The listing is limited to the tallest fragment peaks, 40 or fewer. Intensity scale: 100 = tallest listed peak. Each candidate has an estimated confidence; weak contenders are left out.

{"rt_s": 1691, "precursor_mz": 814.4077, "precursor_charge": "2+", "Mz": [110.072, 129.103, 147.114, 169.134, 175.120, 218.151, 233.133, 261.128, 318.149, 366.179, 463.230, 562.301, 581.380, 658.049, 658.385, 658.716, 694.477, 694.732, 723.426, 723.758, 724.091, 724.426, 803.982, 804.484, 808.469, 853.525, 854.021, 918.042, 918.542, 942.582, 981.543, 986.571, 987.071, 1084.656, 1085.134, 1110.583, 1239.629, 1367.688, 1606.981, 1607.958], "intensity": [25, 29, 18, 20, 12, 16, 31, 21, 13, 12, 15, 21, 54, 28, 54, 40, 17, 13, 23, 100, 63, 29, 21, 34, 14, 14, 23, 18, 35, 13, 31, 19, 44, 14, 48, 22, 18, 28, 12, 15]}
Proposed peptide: M(+15.99)LGAEEGDDLPPVLR (0.99)
PTMs: oxidation on M1
Formula: C69H114N18O25S
Calculated monoisotopic mass: 1626.7923 Da
Explained intensity: 21%
Bond coverage: 7 of 14
From protein: 2Fe-2S ferredoxin-type iron-sulfur binding domain protein (DEACI_0771, A0A8S0XXD4)
Species: Acididesulfobacillus acetoxydans
Precursor neutral mass: 1626.801 Da
Marked peaks: y1 (175.120) | y5 (581.380) | y9 (981.543) | y10 (1110.583) | y11 (1239.629) | y13 (1367.688) | b2 (261.128) | b3 (318.149) | a2 (233.133)

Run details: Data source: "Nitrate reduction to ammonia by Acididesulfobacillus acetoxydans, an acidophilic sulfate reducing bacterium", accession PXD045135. The sample was obtained from Acididesulfobacillus acetoxydans. Experimental condition: strain: DSM 29876; material: cells; medium: anoxic basal medium with glycerol and yeast extract; time: mid-exponential phase; treatment: sulfate as electron acceptor (20 mM sulfate). Proteins were subjected to digestion with trypsin. Acquired on Orbitrap Exploris 480 with HCD.